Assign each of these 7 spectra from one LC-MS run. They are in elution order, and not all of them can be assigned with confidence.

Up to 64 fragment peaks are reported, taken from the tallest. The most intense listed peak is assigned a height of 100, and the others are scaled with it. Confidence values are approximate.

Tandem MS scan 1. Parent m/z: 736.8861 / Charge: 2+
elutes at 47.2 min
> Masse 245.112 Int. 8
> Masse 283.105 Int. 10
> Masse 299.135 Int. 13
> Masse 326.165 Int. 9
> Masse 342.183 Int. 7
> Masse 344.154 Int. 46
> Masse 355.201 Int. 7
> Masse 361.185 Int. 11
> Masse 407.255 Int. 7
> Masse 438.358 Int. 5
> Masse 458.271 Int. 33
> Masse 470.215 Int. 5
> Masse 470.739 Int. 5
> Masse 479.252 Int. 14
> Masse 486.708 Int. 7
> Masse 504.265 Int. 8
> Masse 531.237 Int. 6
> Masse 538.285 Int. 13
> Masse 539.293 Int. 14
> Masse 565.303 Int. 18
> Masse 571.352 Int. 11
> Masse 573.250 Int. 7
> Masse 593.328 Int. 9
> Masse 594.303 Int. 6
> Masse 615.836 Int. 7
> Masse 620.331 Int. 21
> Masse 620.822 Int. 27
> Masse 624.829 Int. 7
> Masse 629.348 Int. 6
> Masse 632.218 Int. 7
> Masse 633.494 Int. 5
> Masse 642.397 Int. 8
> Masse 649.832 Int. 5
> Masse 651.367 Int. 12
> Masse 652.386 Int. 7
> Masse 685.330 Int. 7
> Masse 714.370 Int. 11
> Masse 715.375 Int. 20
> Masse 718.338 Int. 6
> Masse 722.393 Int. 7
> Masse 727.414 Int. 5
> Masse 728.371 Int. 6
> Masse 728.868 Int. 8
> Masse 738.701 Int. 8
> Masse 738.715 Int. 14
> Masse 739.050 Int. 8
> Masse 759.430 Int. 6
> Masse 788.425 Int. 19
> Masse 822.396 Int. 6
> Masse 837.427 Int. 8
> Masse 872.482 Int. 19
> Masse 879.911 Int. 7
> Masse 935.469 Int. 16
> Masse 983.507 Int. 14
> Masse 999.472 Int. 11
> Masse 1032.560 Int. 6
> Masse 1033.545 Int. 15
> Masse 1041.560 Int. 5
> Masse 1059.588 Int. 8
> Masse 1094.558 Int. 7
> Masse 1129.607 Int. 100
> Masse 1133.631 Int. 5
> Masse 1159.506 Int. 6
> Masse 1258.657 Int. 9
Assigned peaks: 1129.61 y9; 344.15 b3; 620.82 y10-NH3(2+); 620.33 y10-H2O(2+); 788.43 y6; 565.30 y9(2+); 935.47 b8; 538.29 y4; 651.37 y5; 728.87 precursor-NH3(2+) isotope; 245.11 y2-NH3; 685.33 b6; 342.18 int. PMI; 1032.56 y8; 822.40 b7; 728.37 precursor-NH3(2+)
Leading candidate: [+57.0215]-TGQPMIHIYLDK
Probability correct: 70%

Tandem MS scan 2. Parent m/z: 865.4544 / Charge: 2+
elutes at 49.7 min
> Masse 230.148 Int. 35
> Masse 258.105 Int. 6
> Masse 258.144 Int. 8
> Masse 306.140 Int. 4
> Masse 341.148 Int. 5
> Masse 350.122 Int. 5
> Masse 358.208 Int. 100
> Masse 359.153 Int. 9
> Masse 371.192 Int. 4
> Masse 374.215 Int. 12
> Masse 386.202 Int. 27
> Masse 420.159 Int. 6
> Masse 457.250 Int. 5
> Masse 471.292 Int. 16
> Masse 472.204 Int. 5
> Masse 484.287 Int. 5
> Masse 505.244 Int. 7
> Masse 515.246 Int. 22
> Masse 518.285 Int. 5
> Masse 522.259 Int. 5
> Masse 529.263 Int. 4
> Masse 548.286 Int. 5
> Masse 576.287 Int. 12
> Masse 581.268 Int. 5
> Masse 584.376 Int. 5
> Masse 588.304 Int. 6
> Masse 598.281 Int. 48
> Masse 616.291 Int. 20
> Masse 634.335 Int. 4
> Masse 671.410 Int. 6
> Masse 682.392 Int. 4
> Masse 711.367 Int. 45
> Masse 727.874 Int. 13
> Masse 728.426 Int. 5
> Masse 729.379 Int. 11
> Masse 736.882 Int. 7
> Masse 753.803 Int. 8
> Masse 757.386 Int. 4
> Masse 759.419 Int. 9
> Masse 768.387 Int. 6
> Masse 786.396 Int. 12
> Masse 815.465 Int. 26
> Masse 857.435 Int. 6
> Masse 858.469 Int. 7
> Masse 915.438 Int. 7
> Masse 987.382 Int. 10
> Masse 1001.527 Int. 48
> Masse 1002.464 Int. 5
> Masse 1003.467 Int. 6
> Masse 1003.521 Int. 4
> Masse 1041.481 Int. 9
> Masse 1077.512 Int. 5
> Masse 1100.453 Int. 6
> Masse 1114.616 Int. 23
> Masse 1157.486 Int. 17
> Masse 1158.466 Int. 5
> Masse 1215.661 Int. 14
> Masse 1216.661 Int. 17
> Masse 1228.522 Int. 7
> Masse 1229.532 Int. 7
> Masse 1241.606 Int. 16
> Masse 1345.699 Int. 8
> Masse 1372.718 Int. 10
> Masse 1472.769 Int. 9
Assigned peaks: 358.21 y3; 1001.53 y10; 598.28 b5-H2O; 711.37 b6-H2O; 230.15 a2; 386.20 b3; 815.47 y8; 1114.62 y11; 515.25 b4; 616.29 b5; 1216.66 y12 isotope; 471.29 y4; 1241.61 b12-H2O; 1215.66 y12; 727.87 y14-H2O(2+); 786.40 b7; 729.38 b6; 1372.72 b13; 359.15 int. QET; 1041.48 b10-H2O; 1472.77 y14; 258.14 b2; 915.44 b8; 736.88 y14(2+); 1003.47 b9 isotope; 768.39 b7-H2O; 671.41 y6; 728.43 y7; 1002.46 b9; 584.38 y5; 371.19 int. IQE
Leading candidate: [+57.0215]-SIQETLGESGSLLPNK
Probability correct: 70%

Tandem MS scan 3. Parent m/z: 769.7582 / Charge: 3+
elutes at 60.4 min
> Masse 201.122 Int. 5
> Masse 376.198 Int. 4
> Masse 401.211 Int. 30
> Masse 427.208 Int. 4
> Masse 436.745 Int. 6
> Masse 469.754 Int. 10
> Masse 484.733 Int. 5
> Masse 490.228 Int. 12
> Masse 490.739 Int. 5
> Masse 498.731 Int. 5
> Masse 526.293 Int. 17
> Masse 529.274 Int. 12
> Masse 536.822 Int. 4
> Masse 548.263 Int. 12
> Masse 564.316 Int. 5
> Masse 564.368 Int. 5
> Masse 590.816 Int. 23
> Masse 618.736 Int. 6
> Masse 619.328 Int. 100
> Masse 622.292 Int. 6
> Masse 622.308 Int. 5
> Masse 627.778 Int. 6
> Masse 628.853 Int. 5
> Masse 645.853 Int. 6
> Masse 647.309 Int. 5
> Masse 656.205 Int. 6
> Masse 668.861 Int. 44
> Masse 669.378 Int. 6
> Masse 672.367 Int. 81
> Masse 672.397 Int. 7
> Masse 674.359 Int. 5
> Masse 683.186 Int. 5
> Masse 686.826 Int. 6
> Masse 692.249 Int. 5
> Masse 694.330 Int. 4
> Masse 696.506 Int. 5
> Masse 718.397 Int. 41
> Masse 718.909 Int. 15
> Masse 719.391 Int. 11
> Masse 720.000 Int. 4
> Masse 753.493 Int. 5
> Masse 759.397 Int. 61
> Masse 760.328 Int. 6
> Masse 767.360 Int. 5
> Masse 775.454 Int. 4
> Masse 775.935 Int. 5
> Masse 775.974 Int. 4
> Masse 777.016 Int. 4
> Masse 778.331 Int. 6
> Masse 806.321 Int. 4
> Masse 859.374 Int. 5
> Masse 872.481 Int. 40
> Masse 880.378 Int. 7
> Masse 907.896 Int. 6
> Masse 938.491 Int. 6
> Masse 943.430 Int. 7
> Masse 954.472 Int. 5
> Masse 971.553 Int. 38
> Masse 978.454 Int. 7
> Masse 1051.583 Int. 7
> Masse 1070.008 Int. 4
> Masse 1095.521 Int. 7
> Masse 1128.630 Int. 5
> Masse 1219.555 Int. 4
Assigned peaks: 619.33 b11(2+); 672.37 y6; 759.40 y7; 668.86 b12(2+); 718.40 b13(2+); 872.48 y8; 971.55 y9; 590.82 b10(2+); 526.29 b9(2+); 469.75 b8(2+); 1051.58 b9; 938.49 b8; 436.75 y8(2+); 564.32 y11(2+); 201.12 int. LS
Leading candidate: [+57.0215]-LLSRPQDALEGVVLSPSLEAR
Probability correct: 35%

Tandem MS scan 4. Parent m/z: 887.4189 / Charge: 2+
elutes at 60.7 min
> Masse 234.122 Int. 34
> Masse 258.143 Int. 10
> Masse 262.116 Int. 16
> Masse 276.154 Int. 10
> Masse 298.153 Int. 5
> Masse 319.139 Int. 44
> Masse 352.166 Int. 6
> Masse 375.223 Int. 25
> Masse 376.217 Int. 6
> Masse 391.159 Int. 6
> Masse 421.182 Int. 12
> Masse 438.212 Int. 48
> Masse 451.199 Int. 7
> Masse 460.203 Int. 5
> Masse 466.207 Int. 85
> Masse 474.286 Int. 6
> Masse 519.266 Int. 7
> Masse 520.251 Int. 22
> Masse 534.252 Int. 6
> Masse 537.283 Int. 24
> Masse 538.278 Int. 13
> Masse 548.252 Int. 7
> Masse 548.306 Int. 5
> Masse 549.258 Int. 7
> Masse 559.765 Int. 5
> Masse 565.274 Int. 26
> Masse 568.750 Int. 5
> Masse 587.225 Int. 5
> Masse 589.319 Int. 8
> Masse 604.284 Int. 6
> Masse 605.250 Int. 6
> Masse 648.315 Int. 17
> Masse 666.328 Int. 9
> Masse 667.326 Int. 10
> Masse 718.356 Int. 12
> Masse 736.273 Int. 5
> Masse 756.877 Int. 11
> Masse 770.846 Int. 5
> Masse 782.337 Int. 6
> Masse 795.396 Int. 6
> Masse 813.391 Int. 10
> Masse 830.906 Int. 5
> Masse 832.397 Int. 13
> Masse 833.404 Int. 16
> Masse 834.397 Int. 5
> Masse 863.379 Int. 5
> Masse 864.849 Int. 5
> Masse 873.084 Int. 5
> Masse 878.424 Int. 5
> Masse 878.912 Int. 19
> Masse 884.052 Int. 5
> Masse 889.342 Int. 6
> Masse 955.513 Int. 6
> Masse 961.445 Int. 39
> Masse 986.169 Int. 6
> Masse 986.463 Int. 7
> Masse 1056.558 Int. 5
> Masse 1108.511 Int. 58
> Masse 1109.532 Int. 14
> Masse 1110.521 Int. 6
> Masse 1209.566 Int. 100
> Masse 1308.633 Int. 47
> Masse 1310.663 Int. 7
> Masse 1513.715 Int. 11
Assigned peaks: 1209.57 y10; 466.21 b4; 1108.51 y9; 438.21 a4; 1308.63 y11; 319.14 b3; 961.45 y8; 234.12 a2; 565.27 b5; 375.22 y3; 537.28 a5; 878.91 precursor-NH3(2+); 648.32 b6-H2O; 262.12 b2; 832.40 y7; 718.36 y6; 756.88 y13(2+); 813.39 b7; 258.14 y2-H2O; 276.15 y2; 666.33 b6; 589.32 y5; 391.16 int. FEN; 352.17 int. FGF; 795.40 b7-H2O; 474.29 y4; 878.42 precursor-H2O(2+)
Leading candidate: [+57.0215]-GFGFVTFENEDVVEK
Probability correct: 75%

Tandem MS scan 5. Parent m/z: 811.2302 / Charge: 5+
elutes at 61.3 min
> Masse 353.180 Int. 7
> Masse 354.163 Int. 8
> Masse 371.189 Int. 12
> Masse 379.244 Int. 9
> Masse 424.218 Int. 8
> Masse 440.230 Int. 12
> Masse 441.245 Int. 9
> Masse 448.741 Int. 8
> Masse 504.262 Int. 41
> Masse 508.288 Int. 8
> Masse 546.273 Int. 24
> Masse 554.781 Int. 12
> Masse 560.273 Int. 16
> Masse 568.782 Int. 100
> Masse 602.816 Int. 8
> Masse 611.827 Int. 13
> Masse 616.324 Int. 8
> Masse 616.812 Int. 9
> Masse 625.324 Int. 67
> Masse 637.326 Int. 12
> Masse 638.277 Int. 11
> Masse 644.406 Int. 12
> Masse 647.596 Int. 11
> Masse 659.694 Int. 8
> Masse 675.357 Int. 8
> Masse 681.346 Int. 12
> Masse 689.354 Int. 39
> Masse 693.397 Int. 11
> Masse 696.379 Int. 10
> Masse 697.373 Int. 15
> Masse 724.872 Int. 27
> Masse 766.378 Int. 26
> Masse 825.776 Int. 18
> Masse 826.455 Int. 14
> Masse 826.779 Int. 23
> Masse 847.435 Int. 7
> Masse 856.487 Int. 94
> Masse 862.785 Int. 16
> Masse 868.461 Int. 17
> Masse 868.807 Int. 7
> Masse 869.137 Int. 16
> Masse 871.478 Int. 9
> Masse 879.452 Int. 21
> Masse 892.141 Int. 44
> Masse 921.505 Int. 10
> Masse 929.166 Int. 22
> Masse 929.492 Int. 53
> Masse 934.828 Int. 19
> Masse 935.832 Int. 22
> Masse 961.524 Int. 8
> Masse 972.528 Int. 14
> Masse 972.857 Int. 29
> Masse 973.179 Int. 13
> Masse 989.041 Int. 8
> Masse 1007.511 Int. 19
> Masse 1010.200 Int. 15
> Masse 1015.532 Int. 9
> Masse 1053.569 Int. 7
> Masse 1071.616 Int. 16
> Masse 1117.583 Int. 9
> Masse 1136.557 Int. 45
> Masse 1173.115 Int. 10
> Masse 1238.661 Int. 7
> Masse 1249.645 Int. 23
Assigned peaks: 568.78 b9(2+); 856.49 y8; 625.32 b10(2+); 1136.56 b9; 892.14 y24(3+); 504.26 b8(2+); 689.35 b11(2+); 972.86 y26(3+) isotope; 724.87 b12(2+); 766.38 b6; 1249.65 b10; 879.45 b7; 934.83 y25(3+); 1007.51 b8; 825.78 y22(3+); 868.46 y23(3+); 560.27 b9-NH3(2+); 1071.62 y10; 972.53 y26(3+); 440.23 b7(2+); 637.33 b5; 644.41 y6; 1173.12 y21-NH3(2+); 441.25 int. LQAQ; 1117.58 y20(2+); 379.24 b3; 616.81 b10-NH3(2+); 1015.53 y27(3+); 659.69 y18(3+); 616.32 b10-H2O(2+); 508.29 b4; 989.04 y18(2+)
Leading candidate: KLHEEEIQELQAQIQEQHVQIDVDVSKPDLTAALR as its M+1 isotope
Probability correct: 80%

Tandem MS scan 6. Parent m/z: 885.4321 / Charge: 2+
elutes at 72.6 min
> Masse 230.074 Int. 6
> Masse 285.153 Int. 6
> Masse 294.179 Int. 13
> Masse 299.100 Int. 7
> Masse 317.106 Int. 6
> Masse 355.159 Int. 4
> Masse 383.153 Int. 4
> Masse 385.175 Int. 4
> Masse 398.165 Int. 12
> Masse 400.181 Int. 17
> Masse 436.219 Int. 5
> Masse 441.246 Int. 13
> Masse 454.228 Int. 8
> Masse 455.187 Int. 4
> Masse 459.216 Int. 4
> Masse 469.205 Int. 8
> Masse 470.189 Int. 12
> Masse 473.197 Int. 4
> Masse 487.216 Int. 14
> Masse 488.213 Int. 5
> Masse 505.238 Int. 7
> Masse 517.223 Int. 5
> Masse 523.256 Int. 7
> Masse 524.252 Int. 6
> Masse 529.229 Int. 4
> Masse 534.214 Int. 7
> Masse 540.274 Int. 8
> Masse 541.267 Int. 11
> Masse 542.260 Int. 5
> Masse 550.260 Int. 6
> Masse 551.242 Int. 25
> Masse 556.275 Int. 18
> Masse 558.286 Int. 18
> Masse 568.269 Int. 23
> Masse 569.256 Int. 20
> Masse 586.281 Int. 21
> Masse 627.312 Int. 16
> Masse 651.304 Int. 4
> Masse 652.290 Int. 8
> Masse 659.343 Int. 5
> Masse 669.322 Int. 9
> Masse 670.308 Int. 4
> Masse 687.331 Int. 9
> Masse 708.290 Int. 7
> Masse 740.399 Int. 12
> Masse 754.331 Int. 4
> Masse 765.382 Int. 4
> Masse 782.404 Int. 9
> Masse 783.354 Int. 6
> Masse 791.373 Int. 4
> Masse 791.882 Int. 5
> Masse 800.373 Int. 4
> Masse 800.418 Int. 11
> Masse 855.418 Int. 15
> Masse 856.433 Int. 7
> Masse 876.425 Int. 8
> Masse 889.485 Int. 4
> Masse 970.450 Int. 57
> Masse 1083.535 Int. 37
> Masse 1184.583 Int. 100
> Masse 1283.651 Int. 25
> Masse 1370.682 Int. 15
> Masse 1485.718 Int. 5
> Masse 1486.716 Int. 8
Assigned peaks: -
Leading candidate: unidentified

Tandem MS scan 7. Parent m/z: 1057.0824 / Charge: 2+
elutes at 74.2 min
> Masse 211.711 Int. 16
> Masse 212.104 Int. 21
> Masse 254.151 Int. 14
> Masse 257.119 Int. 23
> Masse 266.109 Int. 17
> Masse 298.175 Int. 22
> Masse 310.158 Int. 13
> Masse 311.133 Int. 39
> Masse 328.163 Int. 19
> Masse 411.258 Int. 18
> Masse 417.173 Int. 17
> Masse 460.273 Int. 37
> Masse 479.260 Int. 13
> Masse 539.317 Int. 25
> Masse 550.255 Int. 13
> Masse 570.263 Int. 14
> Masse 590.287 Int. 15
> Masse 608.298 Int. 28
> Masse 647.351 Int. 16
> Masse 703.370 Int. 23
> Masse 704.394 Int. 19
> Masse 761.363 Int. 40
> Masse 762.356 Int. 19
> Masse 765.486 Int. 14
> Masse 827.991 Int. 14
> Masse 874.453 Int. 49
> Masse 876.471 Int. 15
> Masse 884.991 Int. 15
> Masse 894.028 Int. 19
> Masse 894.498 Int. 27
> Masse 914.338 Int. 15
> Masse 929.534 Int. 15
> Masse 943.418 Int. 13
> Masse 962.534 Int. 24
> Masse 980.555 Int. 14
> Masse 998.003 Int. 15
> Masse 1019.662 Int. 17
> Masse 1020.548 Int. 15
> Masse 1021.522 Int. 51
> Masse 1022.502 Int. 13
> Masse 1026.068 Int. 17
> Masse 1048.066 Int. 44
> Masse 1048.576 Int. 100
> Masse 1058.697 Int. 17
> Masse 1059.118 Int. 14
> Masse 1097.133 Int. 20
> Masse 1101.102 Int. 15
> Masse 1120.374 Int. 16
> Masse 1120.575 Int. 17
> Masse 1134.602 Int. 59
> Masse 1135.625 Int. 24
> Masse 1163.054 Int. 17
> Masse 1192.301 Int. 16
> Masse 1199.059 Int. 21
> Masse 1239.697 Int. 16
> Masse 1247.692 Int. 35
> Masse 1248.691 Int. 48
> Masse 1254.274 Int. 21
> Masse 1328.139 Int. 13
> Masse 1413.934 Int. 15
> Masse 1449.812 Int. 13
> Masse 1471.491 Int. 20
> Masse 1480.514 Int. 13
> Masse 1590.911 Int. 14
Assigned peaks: 1048.58 precursor-NH3(2+); 1134.60 y10; 1021.52 y9; 874.45 y8; 1248.69 y11 isotope; 1048.07 precursor-H2O(2+); 761.36 y7; 311.13 b3-NH3; 460.27 y4; 1247.69 y11; 608.30 b6-NH3; 539.32 int. PVTLQ; 962.53 b9-NH3; 257.12 b2; 298.18 int. PVT; 328.16 b3; 411.26 int. PVTL; 1239.70 b11; 884.99 y16-NH3(2+); 1449.81 b13-H2O
Leading candidate: [+57.0215]-QAAPVTLQLLFLDGEEALK
Probability correct: 40%

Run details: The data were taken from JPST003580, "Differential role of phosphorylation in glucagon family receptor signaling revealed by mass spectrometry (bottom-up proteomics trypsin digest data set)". Source organism: Homo sapiens. Recorded for this sample: strain: FreeStyle 293-F; material: cells; treatment: biotinylated GCGR agonist; dose: 1 µM; time: 10 min. Proteins were cut into peptides with trypsin.